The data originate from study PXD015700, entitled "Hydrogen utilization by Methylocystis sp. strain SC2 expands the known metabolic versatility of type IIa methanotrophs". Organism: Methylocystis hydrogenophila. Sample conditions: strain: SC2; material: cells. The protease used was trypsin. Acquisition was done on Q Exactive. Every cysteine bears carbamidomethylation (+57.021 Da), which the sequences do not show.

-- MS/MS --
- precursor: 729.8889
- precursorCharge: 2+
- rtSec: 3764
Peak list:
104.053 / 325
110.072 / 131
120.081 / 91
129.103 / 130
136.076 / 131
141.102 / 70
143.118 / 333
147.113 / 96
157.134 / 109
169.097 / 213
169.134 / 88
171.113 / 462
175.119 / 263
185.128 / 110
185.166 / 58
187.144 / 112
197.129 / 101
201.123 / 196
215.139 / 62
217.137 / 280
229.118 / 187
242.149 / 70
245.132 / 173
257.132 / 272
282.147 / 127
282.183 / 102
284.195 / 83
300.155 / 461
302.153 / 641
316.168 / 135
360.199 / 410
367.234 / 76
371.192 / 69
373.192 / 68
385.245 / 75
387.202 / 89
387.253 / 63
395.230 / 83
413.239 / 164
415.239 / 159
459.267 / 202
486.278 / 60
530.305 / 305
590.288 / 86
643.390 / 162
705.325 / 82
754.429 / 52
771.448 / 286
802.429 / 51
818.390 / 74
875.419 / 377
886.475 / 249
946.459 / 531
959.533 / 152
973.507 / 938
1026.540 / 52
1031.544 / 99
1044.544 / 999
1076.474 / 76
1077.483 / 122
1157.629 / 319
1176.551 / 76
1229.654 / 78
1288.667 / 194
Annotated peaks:
175.119  y1
360.199  y4
459.267  y5
530.305  y6
643.390  y7
771.448  y8
886.475  y9
973.507  y10
1044.544  y11
1157.629  y12
1288.667  y13
171.113  b2
302.153  b3
415.239  b4
486.278  b5
754.429  y8-NH3
1026.540  y11-H2O
143.118  a2
157.134  int(LA-CO)
185.128  int(LA)
217.137  int(ML-CO)
242.149  int(QL)
245.132  int(ML)
284.195  int(LAV)
316.168  int(MLA)
104.053  immonium M
Likeliest peptide: AVMLASDQLAVGGAR
Match confidence: secure, 99%
Modified residues: none
Chemical formula: C61H107N19O20S
Mass error: -1.9 ppm
Backbone bonds with an ion: 11 of 14
Precursor neutral mass: 1457.763 Da